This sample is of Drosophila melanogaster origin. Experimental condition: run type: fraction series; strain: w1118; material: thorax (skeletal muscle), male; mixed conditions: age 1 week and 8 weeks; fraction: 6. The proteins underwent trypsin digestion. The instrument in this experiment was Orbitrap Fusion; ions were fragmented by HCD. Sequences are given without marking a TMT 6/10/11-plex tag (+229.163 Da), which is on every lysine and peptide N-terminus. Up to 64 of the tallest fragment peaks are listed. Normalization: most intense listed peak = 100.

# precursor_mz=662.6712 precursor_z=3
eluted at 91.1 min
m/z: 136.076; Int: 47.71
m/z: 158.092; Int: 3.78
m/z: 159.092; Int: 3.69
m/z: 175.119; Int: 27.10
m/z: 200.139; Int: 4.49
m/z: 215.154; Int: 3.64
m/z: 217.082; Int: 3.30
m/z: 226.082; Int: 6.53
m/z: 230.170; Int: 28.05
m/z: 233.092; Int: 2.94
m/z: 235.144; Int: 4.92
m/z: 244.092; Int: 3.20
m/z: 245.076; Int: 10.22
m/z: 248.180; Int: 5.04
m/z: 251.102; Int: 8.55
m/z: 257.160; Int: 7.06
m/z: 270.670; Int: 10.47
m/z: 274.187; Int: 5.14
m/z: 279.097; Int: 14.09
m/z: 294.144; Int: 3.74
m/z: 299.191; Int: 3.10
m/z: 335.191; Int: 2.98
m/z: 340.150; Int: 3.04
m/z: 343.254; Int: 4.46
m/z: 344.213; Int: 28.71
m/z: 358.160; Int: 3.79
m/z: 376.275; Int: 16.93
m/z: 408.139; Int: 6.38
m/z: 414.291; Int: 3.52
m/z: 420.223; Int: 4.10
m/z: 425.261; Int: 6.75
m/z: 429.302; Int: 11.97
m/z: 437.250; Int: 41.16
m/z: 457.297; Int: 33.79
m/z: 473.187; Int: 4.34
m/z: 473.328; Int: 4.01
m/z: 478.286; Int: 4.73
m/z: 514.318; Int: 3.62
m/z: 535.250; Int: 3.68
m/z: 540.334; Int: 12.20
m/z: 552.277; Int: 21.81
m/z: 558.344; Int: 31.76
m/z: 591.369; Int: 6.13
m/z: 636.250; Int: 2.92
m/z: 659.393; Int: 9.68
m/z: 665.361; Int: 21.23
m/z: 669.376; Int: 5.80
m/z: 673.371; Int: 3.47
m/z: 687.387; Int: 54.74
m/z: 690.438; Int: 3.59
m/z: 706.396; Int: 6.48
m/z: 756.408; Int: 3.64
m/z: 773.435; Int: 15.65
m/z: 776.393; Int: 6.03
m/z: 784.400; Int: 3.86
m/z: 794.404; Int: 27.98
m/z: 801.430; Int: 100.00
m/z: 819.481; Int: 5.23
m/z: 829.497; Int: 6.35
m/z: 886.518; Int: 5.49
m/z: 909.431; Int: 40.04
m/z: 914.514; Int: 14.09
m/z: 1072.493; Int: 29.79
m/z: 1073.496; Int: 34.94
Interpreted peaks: 175.12 = y1 +R | 274.19 = y2 +V | 437.25 = y3 +Y | 552.28 = y4 +D | 665.36 = y5 +I | 794.40 = y6 +E | 909.43 = y7 +D | 1072.49 = y8 +Y | 344.21 = b1 +N | 457.30 = b2 +I | 558.34 = b3 +T | 687.39 = b4 +E | 801.43 = b5 +N | 914.51 = b6 +I | 158.09 = y1-NH3 | 257.16 = y2-NH3 | 420.22 = y3-NH3 | 535.25 = y4-NH3 | 776.39 = y6-H2O | 540.33 = b3-H2O | 669.38 = b4-H2O | 784.40 = b5-NH3 | 429.30 = a2 | 659.39 = a4 | 773.44 = a5 | 886.52 = a6 | 217.08 = int. DE-CO | 226.08 = int. EN-H2O | 244.09 = int. EN | 245.08 = int. DE | 251.10 = int. YD-CO | 279.10 = int. YD | 340.15 = int. DEI-H2O | 358.16 = int. DEI | 408.14 = int. YDE | 473.19 = int. DEID | 136.08 = imm Y | 230.17 = intact tag | 1073.50 = y8 isotope
Plausible peptides:
#1 NITENIYDEIDYVR	firm, 99%
Formula: C85[13C]4H137N20[15N]O30
Monoisotopic mass: 1984.9945 Da
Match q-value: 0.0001
Source protein: SAXO downstream of blistered (Sdb, A1Z9M5)
Position in protein: 576-589
Species: Drosophila melanogaster
Observed mass: 1984.992 Da